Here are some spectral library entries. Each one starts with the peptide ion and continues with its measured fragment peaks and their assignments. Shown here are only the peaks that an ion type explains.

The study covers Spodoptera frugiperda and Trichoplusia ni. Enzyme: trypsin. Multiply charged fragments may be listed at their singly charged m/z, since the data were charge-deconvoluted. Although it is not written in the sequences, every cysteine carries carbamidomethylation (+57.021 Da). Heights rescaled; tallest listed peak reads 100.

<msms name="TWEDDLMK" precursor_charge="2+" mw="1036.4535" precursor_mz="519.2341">
<mz>129.103 130.087 147.113 159.092 260.140 270.126 278.154 288.135 316.130 342.093 344.146 360.104 391.238 468.711 473.189 506.265 621.293 732.324 750.335 919.387 936.416</mz>
<RelativeIntensity>3 3 8 7 62 2 16 19 1 5 4 12 8 2 10 9 18 17 100 15 19</RelativeIntensity>
<annotation>"y1-H2O" "y1-NH3" "y1" "imm W" "a2" "b2-H2O" "y2" "b2" "int WE" "int EDD-H2O" "int DDL" "int EDD" "y3" "y7++" "int EDDL" "y4" "y5" "y6-H2O" "y6" "y7-NH3" "y7"</annotation>
</msms>
Est. probability: 99%

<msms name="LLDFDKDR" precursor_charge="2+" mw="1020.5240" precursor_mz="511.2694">
<mz>120.081 175.119 199.181 227.176 290.147 340.671 342.204 418.241 533.268 680.337 778.341 795.364 908.447</mz>
<RelativeIntensity>1 8 29 9 2 6 5 10 10 23 4 100 40</RelativeIntensity>
<annotation>"imm F" "y1" "a2" "b2" "y2" "y5++" "b3" "y3" "y4" "y5" "y6-NH3" "y6" "y7"</annotation>
</msms>
Est. probability: 99%